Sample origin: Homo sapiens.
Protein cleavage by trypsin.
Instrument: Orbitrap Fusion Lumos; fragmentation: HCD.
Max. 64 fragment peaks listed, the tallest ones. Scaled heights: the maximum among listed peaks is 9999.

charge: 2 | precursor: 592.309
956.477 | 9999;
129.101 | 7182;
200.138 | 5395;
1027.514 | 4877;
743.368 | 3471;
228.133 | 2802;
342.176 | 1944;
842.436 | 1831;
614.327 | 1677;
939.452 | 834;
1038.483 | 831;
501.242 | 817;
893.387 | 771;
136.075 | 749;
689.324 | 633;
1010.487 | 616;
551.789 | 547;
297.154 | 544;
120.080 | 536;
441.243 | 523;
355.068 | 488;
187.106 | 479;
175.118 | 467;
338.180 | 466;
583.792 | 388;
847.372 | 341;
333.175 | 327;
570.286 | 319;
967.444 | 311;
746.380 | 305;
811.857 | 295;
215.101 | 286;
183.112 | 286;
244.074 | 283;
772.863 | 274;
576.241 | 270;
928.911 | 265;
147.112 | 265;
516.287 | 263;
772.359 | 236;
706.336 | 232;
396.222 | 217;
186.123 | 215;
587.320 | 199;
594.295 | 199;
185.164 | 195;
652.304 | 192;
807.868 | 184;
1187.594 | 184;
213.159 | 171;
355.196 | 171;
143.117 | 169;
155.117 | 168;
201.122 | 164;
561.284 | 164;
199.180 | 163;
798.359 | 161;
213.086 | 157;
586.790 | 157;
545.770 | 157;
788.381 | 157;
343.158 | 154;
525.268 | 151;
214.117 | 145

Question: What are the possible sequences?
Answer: [Carbamidomethyl]-VANVELYYR
Chance of being right: 85%
Also possible: other [15%]

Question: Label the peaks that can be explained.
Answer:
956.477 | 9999 y7;
129.101 | 7182 a1;
200.138 | 5395 a2;
1027.514 | 4877 y8;
743.368 | 3471 y5;
228.133 | 2802 b2;
342.176 | 1944 b3;
842.436 | 1831 y6;
614.327 | 1677 y4;
939.452 | 834 y7-NH3;
1038.483 | 831 ?;
501.242 | 817 y3;
893.387 | 771 ?;
136.075 | 749 immonium Y;
689.324 | 633 ?;
1010.487 | 616 y8-NH3;
551.789 | 547 ?;
297.154 | 544 ?;
120.080 | 536 ?;
441.243 | 523 b4;
355.068 | 488 ?;
187.106 | 479 ?;
175.118 | 467 y1;
338.180 | 466 y2;
583.792 | 388 parent-NH3^2;
847.372 | 341 ?;
333.175 | 327 ?;
570.286 | 319 b5;
967.444 | 311 ?;
746.380 | 305 ?;
811.857 | 295 ?;
215.101 | 286 ?;
183.112 | 286 ?;
244.074 | 283 ?;
772.863 | 274 ?;
576.241 | 270 ?;
928.911 | 265 ?;
147.112 | 265 ?;
516.287 | 263 ?;
772.359 | 236 ?;
706.336 | 232 ?;
396.222 | 217 ?;
186.123 | 215 int NV-CO;
587.320 | 199 ?;
594.295 | 199 ?;
185.164 | 195 ?;
652.304 | 192 ?;
807.868 | 184 ?;
1187.594 | 184 ?;
213.159 | 171 ?;
355.196 | 171 ?;
143.117 | 169 ?;
155.117 | 168 ?;
201.122 | 164 ?;
561.284 | 164 ?;
199.180 | 163 ?;
798.359 | 161 ?;
213.086 | 157 ?;
586.790 | 157 ?;
545.770 | 157 ?;
788.381 | 157 ?;
343.158 | 154 int NVE;
525.268 | 151 ?;
214.117 | 145 int NV

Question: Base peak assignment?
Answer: You are looking at y7 at m/z 956.477, which corresponds to the last 7 residues (NVELYYR), charge 1+.

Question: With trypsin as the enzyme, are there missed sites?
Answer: Count: 0.

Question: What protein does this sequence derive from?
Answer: Clathrin heavy chain 1 (CLTC, Q00610), residues 1398 to 1406.

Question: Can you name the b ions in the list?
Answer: b2, b3, b4 and b5.